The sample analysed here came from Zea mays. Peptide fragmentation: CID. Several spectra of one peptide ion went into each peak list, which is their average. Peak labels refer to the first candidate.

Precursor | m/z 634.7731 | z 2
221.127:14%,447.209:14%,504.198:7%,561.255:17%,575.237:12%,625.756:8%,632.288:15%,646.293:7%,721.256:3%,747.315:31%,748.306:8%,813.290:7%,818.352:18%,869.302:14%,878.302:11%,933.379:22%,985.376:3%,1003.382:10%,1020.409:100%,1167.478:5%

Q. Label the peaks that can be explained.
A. a2 at 221.127, y4 at 447.209, b5-H2O at 504.198, y5 at 561.255, y11-H2O++ at 575.237, precursor-H2O++ at 625.756, y6 at 632.288, y7 at 747.315, y7 13C at 748.306, y8 at 818.352, y9 at 933.379, y10-NH3 at 1003.382, y10 at 1020.409, y11 at 1167.478

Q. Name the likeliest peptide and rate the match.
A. TFSDADANQDGK
Conf.: confident
Runners-up: none close

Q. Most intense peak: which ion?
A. The identity of the m/z 1020.409 peak is y10: the last 10 residues (SDADANQDGK), charge 1+.

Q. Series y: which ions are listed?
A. y4, y5, y6, y7, y8, y9, y10 and y11.

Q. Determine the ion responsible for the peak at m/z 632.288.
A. You are looking at y6 at m/z 632.288, which corresponds to the last 6 residues (ANQDGK), charge 1+.